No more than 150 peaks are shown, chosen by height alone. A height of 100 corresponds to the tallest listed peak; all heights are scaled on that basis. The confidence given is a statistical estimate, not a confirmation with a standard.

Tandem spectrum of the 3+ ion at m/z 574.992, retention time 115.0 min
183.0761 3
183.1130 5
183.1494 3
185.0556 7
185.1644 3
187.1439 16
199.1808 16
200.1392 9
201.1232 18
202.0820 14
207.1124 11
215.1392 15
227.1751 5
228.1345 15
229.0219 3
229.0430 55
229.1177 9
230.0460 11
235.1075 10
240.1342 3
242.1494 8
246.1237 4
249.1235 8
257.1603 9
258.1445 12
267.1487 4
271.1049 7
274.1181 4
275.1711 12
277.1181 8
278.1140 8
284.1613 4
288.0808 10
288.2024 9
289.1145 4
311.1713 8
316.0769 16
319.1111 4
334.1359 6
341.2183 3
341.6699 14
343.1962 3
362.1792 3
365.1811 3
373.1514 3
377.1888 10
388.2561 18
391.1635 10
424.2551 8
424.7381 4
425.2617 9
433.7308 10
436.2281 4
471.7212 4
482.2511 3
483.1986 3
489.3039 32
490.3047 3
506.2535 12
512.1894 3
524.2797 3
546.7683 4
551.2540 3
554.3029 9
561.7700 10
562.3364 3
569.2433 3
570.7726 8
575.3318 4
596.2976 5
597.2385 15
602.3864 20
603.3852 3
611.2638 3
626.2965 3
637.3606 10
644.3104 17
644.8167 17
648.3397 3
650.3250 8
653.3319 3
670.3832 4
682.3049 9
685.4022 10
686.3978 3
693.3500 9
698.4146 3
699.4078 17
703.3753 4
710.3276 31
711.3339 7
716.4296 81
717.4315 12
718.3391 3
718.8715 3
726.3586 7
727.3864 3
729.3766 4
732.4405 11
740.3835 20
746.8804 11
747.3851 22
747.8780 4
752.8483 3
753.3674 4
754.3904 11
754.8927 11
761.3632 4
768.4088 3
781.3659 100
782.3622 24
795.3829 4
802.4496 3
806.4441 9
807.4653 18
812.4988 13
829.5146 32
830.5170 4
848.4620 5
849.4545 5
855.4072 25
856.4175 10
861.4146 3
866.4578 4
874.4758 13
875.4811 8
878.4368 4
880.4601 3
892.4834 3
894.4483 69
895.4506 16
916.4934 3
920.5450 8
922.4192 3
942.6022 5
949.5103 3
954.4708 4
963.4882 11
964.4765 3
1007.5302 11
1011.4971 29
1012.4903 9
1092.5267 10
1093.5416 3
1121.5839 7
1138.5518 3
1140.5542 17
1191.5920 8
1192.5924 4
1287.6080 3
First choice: AVQ[+0.9840]HC[+57.0215]LALLNLTLQK (99%)
Formula: C76H131N21O22S; Explained intensity: 37%; Bond coverage: 9 of 14; Source protein: Nuclear pore complex protein Nup205 (NUP205, Q92621); Location: 845-859; Order taken from the database: A1-C5, Q14-K15
Matched peaks:
* 781.3659 = b7
* 716.4296 = y6
* 894.4483 = b8
* 489.3039 = y4
* 829.5146 = y7
* 710.3276 = b6
* 782.3622 = b7 iso1
* 602.3864 = y5
* 388.2561 = y3
* 699.4078 = y6-NH3
* 895.4506 = b8 iso1
* 597.2385 = b5
* 717.4315 = y6 iso1
* 258.1445 = y2-NH3
* 275.1711 = y2
* 1007.5302 = b9
* 257.1603 = y2-H2O
* 711.3339 = b6 iso1
* 1121.5839 = b10
* 942.6022 = y8
* 753.3674 = a7
* 830.5170 = y7 iso1
* 866.4578 = a8
* 603.3852 = y5 iso1
* 343.1962 = int TLQ
* 490.3047 = y4 iso1
* 768.4088 = y13-NH3++
* 698.4146 = y6-H2O
* 341.2183 = int LLN

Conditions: Sampled organism(s): Homo sapiens. Recorded for this sample: run type: fraction series; material: cell lysate tryptic digest; method: 2D SCX-RP UHPLC-MS/MS, long gradients; fraction: SCX 50 mM salt step. Protease used: trypsin. Fragmentation was done with HCD.